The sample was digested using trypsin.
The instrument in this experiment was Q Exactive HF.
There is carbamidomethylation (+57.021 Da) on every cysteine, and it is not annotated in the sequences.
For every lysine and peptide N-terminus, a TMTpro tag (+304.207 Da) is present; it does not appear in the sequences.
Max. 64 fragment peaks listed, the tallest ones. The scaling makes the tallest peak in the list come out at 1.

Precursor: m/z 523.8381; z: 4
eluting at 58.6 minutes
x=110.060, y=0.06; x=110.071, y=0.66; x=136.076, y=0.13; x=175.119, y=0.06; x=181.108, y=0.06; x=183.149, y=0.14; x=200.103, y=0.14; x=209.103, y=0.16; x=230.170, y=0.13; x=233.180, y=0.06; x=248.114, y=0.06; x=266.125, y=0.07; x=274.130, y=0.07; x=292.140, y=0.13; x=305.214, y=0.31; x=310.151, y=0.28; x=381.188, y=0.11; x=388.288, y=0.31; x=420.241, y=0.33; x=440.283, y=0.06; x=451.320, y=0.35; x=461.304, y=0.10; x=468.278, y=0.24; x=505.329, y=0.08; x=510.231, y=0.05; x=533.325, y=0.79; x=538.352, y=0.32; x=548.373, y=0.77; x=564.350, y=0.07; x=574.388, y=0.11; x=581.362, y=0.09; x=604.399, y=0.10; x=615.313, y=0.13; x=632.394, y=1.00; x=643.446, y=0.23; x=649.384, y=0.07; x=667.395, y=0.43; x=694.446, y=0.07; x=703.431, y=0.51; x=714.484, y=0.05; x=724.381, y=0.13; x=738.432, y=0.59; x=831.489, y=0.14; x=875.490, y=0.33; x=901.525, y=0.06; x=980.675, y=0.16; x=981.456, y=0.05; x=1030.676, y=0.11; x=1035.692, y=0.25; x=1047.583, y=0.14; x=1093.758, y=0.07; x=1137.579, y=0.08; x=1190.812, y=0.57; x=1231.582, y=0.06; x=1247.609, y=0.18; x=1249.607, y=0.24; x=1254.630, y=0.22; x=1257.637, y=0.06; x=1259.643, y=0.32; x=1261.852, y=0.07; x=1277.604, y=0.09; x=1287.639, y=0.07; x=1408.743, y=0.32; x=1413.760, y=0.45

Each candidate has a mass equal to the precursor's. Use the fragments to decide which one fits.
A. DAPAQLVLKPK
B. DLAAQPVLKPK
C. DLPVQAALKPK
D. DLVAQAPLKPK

Option D, DLVAQAPLKPK. Looking at matched b and y ions, we get 5 for A, 6 for B, 6 for C and 11 for D.

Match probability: 99%
Fragment assignments:
tag ion: 305.214
b1: 420.241
y1: 451.320
a2: 505.329
b2: 533.325
y2: 548.373
a3: 604.399
b3: 632.394
internal-PLK: 643.446
b4: 703.431
internal-APLK: 714.484
b5: 831.489
y3: 980.675
y4: 1093.758
y5: 1190.812
y6: 1261.852